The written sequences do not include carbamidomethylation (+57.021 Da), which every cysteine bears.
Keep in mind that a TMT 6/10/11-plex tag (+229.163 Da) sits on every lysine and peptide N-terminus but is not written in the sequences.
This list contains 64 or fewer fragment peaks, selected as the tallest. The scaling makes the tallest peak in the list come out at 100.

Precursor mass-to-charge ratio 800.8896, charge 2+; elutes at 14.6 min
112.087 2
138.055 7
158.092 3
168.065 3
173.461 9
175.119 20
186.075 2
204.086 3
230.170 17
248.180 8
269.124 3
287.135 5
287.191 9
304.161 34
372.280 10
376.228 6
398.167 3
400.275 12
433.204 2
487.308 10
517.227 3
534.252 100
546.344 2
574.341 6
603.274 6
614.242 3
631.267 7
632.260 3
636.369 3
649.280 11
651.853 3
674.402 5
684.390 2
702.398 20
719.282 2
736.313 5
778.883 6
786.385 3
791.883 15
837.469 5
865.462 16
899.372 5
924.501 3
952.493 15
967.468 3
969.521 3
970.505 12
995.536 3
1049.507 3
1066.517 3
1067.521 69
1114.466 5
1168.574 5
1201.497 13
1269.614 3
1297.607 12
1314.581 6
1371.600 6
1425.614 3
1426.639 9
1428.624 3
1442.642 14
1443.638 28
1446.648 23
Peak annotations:
y1 175.119
y2 304.161
y3 433.204
y4 534.252
y5 649.280
y6 736.313
y7 899.372
y9 1114.466
y10 1201.497
y11 1314.581
b1 287.191
b2 400.275
b3 487.308
b4 574.341
b5 702.398
b6 865.462
b7 952.493
b8 1067.521
b9 1168.574
b10 1297.607
y1-NH3 158.092
y2-NH3 287.135
y4-NH3 517.227
y5-H2O 631.267
y6-NH3 719.282
b5-H2O 684.390
b8-H2O 1049.507
a2 372.280
a4 546.344
a5 674.402
a6 837.469
a7 924.501
a10 1269.614
precursor-H2O(2+) 791.883
Imm-R-NH3 112.087
cleaved tag 230.170
Best candidate: GISSQYSN[Deamidated]TEER
Reliability: confident
Modified residues: deamidation on N8 | Molecular formula: C63[13C]4H106N17[15N]O27 | Share of listed intensity explained: 72% | Cleavages seen: 11 of 11 | Source protein: Semenogelin-1 (SEMG1, P04279) | Protein's organism: Homo sapiens | Residues the ladder does not order: none

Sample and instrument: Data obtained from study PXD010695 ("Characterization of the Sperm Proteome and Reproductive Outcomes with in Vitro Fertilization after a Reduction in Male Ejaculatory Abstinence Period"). Sample organism: Homo sapiens. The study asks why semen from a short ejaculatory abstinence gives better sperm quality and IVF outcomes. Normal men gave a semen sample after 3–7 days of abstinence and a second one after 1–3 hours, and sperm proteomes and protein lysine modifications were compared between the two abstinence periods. The sample: material: sperm from semen; clinical group: normal. The proteins underwent trypsin digestion. Acquired on Orbitrap Fusion with HCD.